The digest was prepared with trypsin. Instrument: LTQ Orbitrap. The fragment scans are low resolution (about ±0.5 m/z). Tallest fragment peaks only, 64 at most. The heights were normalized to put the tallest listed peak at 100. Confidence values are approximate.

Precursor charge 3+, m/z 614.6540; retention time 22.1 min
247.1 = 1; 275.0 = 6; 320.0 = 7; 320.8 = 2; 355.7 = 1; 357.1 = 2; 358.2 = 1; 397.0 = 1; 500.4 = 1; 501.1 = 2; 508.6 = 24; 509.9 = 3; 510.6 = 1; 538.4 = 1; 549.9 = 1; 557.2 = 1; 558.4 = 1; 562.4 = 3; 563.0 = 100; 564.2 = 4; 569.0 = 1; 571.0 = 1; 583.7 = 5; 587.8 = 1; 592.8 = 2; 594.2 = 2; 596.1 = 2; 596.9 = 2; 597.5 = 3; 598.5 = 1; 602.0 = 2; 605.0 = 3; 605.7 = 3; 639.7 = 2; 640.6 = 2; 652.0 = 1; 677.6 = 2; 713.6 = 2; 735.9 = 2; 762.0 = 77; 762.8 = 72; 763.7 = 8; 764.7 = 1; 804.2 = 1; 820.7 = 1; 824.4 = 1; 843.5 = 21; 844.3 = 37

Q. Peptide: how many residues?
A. Its length is 16 residues.

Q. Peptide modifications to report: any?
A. The answer is no.

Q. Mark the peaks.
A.
| m/z | ion |
|---|---|
| 583.7 | y10^2 |
| 713.6 | y12^2 +FL |
| 762.0 | y13^2 +P |
| 508.6 | y13^3 |
| 843.5 | y14^2 +Y |
| 563.0 | y14^3 |
| 320.0 | b3 +GVY |

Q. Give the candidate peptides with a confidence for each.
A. GVYPFLFPEAKPDFSK (0.99)

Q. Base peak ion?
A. The annotation at m/z 563.0 is y14^3, which stands for the last 14 residues (YPFLFPEAKPDFSK), charge 3+.